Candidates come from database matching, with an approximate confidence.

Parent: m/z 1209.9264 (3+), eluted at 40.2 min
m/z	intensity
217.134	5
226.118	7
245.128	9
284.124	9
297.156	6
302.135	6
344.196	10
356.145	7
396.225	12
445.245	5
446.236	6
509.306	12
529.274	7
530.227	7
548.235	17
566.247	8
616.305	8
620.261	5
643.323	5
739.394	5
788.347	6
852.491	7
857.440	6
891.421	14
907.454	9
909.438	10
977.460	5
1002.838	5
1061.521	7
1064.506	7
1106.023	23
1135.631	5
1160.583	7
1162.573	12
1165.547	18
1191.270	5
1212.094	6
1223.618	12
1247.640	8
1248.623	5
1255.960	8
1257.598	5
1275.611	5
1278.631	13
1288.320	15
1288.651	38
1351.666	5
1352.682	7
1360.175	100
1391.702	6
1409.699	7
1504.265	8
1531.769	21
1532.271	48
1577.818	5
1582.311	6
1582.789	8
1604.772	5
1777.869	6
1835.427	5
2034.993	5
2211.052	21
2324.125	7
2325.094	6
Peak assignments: 529.274: y4, 616.305: y5, 1061.521: y9, 1160.583: y10, 1275.611: y11, 1604.772: y14, 2211.052: y20, 1106.023: y20^2+, 2324.125: y21, 1162.573: y21^2+, 1212.094: y22^2+, 1247.640: y23^2+, 1360.175: y25^2+, 1409.699: y26^2+, 1531.769: y28^2+, 1582.311: y29^2+, 302.135: b3, 566.247: b5, 909.438: b8, 1257.598: y11-H2O, 1351.666: y25-NH3^2+, 284.124: b3-H2O, 548.235: b5-H2O, 891.421: b8-H2O, 217.134: int PF-CO, 226.118: int PQ, 245.128: int PF, 297.156: int PQA, 344.196: int PFV, 396.225: int VPQA, 445.245: int TPFV, 509.306: int PQAVL, 1532.271: y28^2+ iso1
Hits:
  ETAYTPFVPQAVLPSSYTASEIDVSTEKSPEQR | fairly confident, 90%
PTMs: none
Elemental formula: C160H247N39O57
Calculated mass: 3626.7628 Da
Mass error: -1.5 ppm
Matched intensity: 63%
Bond coverage: 15 of 32
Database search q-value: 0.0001
Residues whose order the peaks leave open: E1-A3, P6-F7, P9-Q10, P14-A19, S20-I22, S25-K28, P30-R33

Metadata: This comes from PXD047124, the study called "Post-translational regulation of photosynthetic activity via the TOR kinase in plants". Origin (species): Nicotiana benthamiana. Sample details: material: leaf; treatment: biotin labelling; extract: streptavidin enrichment of biotinylated proteins. Digestion enzyme: trypsin. The spectra come from Q Exactive, and fragmentation was by HCD.